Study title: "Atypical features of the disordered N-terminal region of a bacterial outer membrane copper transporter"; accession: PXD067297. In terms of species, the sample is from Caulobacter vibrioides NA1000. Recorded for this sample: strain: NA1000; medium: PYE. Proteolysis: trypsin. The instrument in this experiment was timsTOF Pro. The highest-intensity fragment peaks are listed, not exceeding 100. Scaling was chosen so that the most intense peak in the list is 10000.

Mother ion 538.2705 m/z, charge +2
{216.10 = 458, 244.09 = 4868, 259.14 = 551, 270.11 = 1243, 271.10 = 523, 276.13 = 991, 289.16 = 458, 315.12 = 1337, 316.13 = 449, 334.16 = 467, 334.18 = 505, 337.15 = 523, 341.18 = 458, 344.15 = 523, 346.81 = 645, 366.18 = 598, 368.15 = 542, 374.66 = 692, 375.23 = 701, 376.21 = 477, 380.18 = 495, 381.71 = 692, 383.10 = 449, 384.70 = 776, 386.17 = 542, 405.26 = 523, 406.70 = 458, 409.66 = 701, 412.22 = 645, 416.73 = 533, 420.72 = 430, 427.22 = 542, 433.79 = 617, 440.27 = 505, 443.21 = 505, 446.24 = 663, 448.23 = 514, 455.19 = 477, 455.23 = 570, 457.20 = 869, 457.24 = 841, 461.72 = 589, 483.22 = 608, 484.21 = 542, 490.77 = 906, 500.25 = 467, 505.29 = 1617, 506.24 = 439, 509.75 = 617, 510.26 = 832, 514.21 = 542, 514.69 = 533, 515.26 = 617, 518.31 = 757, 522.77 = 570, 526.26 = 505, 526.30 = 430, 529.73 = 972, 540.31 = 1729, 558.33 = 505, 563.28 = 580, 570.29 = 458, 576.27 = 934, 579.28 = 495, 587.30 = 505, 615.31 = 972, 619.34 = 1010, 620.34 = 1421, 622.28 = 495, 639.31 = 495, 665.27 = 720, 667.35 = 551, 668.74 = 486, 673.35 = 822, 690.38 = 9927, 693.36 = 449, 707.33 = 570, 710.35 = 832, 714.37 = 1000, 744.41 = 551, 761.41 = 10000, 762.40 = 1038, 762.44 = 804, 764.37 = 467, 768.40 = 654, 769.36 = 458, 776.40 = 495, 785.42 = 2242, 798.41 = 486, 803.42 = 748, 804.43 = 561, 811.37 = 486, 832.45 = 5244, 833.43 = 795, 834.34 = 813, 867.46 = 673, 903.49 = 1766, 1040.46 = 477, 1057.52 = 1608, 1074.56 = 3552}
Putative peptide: GDAAAANSSLAK (very strong, 99%)
Formula: C43H74N14O18; Theoretical neutral mass: 1074.5306 Da; Precursor error: -3.8 ppm; Intensity explained: 38%; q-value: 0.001; Protein: Peptidase, M16 family (CCNA_03699, A0A0H3CC94); Taxon: Caulobacter vibrioides
Peaks accounted for: y8 at 761.41 | y7 at 690.38 | y9 at 832.45 | b3 at 244.09 | y10 at 903.49 | y5 at 505.29 | y6 at 619.34 | b6 at 457.20 | y7-17 at 673.35 | b5-18 at 368.15 | b5 at 386.17 | y9^2+ at 416.73 | a3 at 216.10